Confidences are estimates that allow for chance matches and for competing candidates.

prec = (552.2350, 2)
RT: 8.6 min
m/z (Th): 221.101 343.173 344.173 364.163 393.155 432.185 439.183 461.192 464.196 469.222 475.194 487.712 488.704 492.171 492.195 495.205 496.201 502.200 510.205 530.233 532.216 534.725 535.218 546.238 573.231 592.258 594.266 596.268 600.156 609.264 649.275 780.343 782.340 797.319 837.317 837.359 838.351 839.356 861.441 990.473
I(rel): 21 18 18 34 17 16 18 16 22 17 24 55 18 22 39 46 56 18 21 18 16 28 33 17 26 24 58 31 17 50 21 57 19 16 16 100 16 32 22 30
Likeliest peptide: EHGWVMC(+57.02)GK
How sure: confident
Mods: carbamidomethylation on C7
Chemical formula: C47H70N14O13S2
Theoretical neutral mass: 1102.4688 Da
Error: -12.1 ppm
Share of listed intensity explained: 42%
Bond coverage: 6 of 8
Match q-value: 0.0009
Precursor neutral mass: 1102.455 Da
Peptide ends: one end was not made by the enzyme
Fragment ions:
  364.163 y(3)
  495.205 y(4)
  594.266 y(5)
  780.343 y(6)
  837.359 y(7)
  487.712 y(8)++
  510.205 b(4)
  609.264 b(5)
  492.195 b(4)-H2O
  343.173 internal GWV

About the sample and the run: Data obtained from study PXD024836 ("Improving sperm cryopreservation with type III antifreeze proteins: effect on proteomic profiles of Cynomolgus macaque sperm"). Recorded for this sample: organism: Macaca fascicularis; material: sperm. Proteins were proteolysed with trypsin. Spectrometer: timsTOF Pro.